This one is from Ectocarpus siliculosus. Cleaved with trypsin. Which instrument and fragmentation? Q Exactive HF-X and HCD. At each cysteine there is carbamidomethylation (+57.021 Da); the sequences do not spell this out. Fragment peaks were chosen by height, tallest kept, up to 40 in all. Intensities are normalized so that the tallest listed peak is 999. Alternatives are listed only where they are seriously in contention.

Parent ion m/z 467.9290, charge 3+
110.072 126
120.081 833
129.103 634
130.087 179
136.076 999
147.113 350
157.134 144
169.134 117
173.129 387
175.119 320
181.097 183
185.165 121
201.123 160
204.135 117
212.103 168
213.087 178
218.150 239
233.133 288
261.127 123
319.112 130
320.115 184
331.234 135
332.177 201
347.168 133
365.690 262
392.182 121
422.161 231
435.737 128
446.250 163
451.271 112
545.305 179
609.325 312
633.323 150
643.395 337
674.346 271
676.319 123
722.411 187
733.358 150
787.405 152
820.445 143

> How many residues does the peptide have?
The peptide is 12 residues long.

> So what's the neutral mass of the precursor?
By the relation M = (m/z − 1.00728) × 3, M is 1400.765 Da.

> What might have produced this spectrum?
KKPNPDIYDLAK
Match confidence: high

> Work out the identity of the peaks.
y1 +K (147.113) | y2 +A (218.150) | y3 +L (331.234) | y5 +YD (609.325) | y6 +I (722.411) | b2++ +KK (129.103) | y1-NH3 (130.087) | y2-NH3 (201.123) | b4-NH3 (451.271) | b6-NH3++ (332.177) | internal DIY (392.182) | immonium Y (136.076)

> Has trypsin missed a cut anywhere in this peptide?
The count is 1, after K1.

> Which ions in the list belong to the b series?
b2.

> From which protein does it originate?
Haloacid dehalogenase-like hydrolase family protein (Esi_0309_0026, D7FWN8), residues 209 to 220.

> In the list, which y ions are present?
y1, y2, y3, y5 and y6.